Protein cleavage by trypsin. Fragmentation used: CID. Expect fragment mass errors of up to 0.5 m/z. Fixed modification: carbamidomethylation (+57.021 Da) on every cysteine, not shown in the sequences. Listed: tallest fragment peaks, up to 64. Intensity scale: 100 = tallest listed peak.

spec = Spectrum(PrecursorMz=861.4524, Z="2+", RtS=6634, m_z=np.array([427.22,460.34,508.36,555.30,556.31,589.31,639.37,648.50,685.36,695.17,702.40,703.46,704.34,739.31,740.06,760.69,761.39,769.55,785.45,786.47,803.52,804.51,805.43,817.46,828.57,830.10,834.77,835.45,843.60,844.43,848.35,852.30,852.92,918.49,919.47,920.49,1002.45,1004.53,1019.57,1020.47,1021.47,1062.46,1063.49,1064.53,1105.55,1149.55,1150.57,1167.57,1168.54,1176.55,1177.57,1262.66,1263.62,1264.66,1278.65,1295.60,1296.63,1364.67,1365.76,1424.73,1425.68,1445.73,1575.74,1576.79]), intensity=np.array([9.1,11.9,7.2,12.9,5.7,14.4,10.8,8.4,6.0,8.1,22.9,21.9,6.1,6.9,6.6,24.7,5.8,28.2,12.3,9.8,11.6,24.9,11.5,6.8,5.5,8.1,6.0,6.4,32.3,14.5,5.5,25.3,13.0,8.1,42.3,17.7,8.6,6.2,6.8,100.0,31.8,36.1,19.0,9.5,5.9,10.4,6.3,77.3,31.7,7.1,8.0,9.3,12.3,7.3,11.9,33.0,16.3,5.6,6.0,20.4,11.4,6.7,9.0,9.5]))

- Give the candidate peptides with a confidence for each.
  {"IAIEQFTDTNESLLK": "confident, 99%"}

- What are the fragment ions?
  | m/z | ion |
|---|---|
| 427.22 | b4 |
| 460.34 | y4 |
| 555.30 | b5 |
| 556.31 | b5 isotope |
| 589.31 | y5 |
| 639.37 | y11-18(2+) |
| 648.50 | y11(2+) |
| 702.40 | b6 |
| 769.55 | y13(2+) |
| 785.45 | b7-18 |
| 803.52 | b7 |
| 804.51 | y7 |
| 805.43 | y7 isotope |
| 852.30 | precursor-18(2+) |
| 918.49 | b8 |
| 919.47 | y8 |
| 920.49 | y8 isotope |
| 1002.45 | b9-17 |
| 1019.57 | b9 |
| 1020.47 | y9 |
| 1021.47 | y9 isotope |
| 1105.55 | a10 |
| 1149.55 | y10-18 |
| 1167.57 | y10 |
| 1168.54 | y10 isotope |
| 1262.66 | b11 |
| 1278.65 | y11-17 |
| 1295.60 | y11 |
| 1296.63 | y11 isotope |
| 1424.73 | y12 |
| 1425.68 | y12 isotope |
| 1445.73 | b13-17 |
| 1575.74 | b14 |
| 1576.79 | b14 isotope |